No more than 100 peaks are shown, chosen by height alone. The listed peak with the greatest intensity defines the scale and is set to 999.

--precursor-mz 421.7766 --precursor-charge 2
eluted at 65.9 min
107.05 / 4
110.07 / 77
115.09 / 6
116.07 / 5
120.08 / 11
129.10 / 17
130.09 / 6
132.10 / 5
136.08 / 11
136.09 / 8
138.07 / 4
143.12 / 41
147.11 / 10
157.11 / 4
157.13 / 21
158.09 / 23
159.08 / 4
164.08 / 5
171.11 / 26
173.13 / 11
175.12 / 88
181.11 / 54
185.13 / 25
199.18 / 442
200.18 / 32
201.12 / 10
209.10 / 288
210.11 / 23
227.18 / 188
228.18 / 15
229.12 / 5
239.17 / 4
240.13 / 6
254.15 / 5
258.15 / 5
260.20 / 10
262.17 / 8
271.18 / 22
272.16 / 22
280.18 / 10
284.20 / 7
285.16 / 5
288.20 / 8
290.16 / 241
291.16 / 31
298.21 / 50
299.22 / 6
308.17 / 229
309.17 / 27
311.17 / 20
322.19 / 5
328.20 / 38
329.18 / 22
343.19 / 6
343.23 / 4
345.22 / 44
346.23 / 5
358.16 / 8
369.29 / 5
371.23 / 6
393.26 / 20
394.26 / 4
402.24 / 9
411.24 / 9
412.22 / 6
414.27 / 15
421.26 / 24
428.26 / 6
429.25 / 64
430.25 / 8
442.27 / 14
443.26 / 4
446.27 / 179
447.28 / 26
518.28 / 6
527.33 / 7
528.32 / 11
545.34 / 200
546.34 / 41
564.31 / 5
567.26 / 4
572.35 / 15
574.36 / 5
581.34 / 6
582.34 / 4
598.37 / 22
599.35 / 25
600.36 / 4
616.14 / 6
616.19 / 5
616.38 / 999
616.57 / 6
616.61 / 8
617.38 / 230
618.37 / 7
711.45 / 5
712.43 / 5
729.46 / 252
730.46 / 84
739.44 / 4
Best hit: ILAVTGIR
Confidence in the match: firm, 99%
Modifications: none; Molecular formula: C38H71N11O10; Calculated monoisotopic mass: 841.5385 Da; Error: +0.1 ppm; Explained intensity: 71%; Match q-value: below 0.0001; Source protein: UDP-N-acetyl-D-glucosamine 2-epimerase, UDP-hydrolysing (neuC, A0AAI8MLZ1); Species: Helicobacter cinaedi; Precursor neutral mass: 841.539 Da
Assignments: 616.38 is y(6), 199.18 is a(2), 729.46 is y(7), 617.38 is y(6) isotope, 545.34 is y(5), 227.18 is b(2), 446.27 is y(4), 175.12 is y(1), 730.46 is y(7) isotope, 429.25 is y(4)-NH3, 298.21 is b(3), 345.22 is y(3), 546.34 is y(5) isotope, 143.12 is AV-CO internal, 328.20 is y(3)-NH3, 200.18 is a(2) isotope, 447.28 is y(4) isotope, 171.11 is AV internal, 599.35 is y(6)-NH3, 185.13 is LA internal, 158.09 is y(1)-NH3, 598.37 is y(6)-H2O, 272.16 is AVT internal, 271.18 is y(2)-NH3, 329.18 is AVTG internal, 157.13 is LA-CO internal, 228.18 is b(2) isotope, 528.32 is y(5)-NH3, 173.13 is VT-CO internal, 201.12 is VT internal, 430.25 is y(4)-NH3 isotope, 288.20 is y(2), 284.20 is LAV internal, 527.33 is y(5)-H2O, 371.23 is VTGI internal, 299.22 is b(3) isotope, 240.13 is VTG-H2O internal, 428.26 is y(4)-H2O, 346.23 is y(3) isotope, 254.15 is AVT-H2O internal, 712.43 is y(7)-NH3, 711.45 is y(7)-H2O, 258.15 is VTG internal, 157.11 is y(1)-H2O, 600.36 is y(6)-NH3 isotope, 159.08 is TG internal

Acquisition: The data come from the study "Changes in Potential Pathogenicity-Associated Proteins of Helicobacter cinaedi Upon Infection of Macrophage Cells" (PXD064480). Source species: Helicobacter cinaedi CCUG 18818 = ATCC BAA-847. Sample details: strain: ATCC BAA-847. The proteins were cleaved with trypsin. Mass spectrometer used: Q Exactive HF.